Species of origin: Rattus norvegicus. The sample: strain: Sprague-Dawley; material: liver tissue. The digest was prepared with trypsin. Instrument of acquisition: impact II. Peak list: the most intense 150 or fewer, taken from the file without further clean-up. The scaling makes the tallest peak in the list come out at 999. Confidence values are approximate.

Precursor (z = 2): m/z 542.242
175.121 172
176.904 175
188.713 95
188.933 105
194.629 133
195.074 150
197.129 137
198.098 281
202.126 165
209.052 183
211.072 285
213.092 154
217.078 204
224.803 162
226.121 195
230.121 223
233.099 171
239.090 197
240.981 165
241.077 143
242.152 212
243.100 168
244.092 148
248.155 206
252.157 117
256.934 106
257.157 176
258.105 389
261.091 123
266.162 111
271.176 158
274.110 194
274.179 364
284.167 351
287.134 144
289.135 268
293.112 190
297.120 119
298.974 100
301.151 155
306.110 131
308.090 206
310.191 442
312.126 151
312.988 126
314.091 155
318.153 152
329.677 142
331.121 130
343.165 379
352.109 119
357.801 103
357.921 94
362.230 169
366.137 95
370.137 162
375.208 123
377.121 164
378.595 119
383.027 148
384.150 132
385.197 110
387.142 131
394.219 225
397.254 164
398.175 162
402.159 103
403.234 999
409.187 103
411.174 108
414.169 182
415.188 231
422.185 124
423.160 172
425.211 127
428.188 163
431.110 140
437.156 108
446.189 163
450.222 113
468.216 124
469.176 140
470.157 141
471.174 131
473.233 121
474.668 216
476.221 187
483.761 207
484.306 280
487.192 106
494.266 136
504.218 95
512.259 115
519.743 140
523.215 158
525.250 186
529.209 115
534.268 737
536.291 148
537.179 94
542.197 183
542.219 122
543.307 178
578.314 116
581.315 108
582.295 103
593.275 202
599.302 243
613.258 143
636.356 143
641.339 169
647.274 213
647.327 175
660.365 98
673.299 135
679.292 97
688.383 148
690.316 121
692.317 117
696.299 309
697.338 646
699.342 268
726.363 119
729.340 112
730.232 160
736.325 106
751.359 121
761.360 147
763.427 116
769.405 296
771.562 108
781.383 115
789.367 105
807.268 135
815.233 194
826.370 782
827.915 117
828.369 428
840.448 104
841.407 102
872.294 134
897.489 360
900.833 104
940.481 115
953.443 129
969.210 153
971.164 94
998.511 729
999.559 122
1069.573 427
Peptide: EQEYMEVR
Confidence: 98%
Chemical formula: C45H70N12O17S | Calculated mass: 1082.4703 Da | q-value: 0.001 | Precursor neutral mass: 1082.469 Da | Peptide ends: one end was not made by the enzyme | Order not fixed by the main ion series: E1-Q2, E6-V7
Peak assignments: y1 175.121, y2-NH3 257.157, b2 258.105, y3 403.234, y4 534.268, y5 697.338, y6 826.370